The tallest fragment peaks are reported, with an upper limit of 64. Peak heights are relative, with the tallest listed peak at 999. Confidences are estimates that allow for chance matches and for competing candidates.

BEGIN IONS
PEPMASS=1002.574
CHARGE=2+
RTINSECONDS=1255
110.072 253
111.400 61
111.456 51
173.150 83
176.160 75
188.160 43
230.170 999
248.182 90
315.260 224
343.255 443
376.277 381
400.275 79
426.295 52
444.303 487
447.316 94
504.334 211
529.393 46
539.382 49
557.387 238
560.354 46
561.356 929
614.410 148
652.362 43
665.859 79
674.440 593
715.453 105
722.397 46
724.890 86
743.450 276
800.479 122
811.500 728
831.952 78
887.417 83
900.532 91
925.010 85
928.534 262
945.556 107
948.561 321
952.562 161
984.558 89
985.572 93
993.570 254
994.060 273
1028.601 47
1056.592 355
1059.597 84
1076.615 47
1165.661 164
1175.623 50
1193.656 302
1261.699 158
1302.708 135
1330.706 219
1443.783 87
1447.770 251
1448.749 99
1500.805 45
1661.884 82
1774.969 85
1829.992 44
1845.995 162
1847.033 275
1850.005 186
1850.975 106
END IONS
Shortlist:
#1 [TMT6plex]-LTIGEGQQHHLGGAK[TMT6plex] (0.99)
Modifications: a TMT 6/10/11-plex tag on the N-terminus and a TMT 6/10/11-plex tag on K15; Chemical formula: C82[13C]8H148N24[15N]2O25; Measured neutral mass: 2003.133 Da
Assigned peaks: {"110.072": "imm(H)", "230.170": "cleaved tag", "315.260": "a1", "343.255": "b1", "376.277": "y1", "426.295": "b2-H2O", "444.303": "b2", "447.316": "y2", "504.334": "y3", "529.393": "a3", "539.382": "b3-H2O", "557.387": "b3", "561.356": "y4", "614.410": "b4", "665.859": "b10^2", "674.440": "y5", "715.453": "a5", "722.397": "b11^2", "743.450": "b5", "800.479": "b6", "811.500": "y6", "900.532": "a7", "928.534": "b7", "948.561": "y7", "993.570": "p-H2O^2", "994.060": "p-NH3^2", "1028.601": "a8", "1056.592": "b8", "1059.597": "y8-NH3", "1076.615": "y8", "1165.661": "a9", "1175.623": "b9-H2O", "1193.656": "b9", "1261.699": "y10", "1302.708": "a10", "1330.706": "b10", "1443.783": "b11", "1447.770": "y12", "1500.805": "b12", "1661.884": "y14"}

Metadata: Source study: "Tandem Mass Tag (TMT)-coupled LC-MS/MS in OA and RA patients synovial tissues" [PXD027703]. The material is from Homo sapiens. The sample: run type: fraction series; material: synovial tissue; mixed groups: rheumatoid arthritis pools and osteoarthritis pools; extract: high pH reversed-phase peptide fraction. Protease: trypsin. Instrument: Q Exactive; fragmentation: HCD.